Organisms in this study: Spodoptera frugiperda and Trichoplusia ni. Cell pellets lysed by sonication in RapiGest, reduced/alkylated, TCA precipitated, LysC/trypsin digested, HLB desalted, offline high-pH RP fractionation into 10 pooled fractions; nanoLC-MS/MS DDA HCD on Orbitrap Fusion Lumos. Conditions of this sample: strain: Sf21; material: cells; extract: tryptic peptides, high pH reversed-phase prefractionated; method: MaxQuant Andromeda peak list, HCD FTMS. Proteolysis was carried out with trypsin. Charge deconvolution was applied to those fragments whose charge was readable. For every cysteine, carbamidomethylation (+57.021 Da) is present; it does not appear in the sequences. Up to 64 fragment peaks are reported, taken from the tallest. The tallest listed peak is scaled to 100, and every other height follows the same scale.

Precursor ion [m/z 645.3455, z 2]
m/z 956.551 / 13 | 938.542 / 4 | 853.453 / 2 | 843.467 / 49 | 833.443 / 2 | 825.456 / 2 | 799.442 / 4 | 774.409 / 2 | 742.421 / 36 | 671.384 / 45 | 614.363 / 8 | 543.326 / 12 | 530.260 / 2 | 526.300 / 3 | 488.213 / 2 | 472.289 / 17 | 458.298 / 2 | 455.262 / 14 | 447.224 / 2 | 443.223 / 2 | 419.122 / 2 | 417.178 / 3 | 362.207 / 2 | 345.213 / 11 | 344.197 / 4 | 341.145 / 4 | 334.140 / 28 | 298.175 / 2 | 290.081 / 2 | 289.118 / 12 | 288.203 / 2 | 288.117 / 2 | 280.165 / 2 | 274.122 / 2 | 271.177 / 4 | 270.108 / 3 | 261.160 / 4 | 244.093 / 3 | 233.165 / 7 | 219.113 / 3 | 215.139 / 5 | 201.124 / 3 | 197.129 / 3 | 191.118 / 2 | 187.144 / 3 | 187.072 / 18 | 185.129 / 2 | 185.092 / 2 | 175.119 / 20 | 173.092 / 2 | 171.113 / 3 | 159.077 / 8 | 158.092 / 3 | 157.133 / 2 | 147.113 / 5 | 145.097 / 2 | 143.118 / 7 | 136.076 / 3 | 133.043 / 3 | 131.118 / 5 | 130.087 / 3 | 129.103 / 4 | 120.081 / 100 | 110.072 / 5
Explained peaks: F immonium = 120.08; internal TA-CO = 145.10; y1-NH3+ = 158.09; a2+ = 159.08; internal TA = 173.09; y1+ = 175.12; internal PS = 185.09; b2+ = 187.07; internal LT-CO = 187.14; internal AF-CO = 191.12; internal LT-H2O = 197.13; internal SI = 201.12; internal LT = 215.14; internal AF = 219.11; internal FL-CO = 233.17; internal FL = 261.16; y2-NH3+ = 271.18; internal PSI-H2O = 280.17; y2+ = 288.20; internal PSI = 298.18; b3+ = 334.14; internal FLT-H2O = 344.20; internal FLT = 362.21; b4+ = 447.22; y4-NH3+ = 455.26; y4+ = 472.29; y5-NH3+ = 526.30; b5-H2O+ = 530.26; y5+ = 543.33; y6+ = 614.36; y7+ = 671.38; y8+ = 742.42; y9-H2O+ = 825.46; y9+ = 843.47; y10-H2O+ = 938.54; y10+ = 956.55
Proposed peptide: DAFLTAGAAPSIR
Match confidence: 0.99
PTMs: none; Chemical formula: C57H92N16O18; Calculated monoisotopic mass: 1288.6776 Da; Error: -0.9 ppm; Matched intensity: 81%; Bonds covered: 10 of 12; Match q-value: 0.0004; Neutral mass: 1288.676 Da; Order not shown by the fragments: D1-A2, P10-S11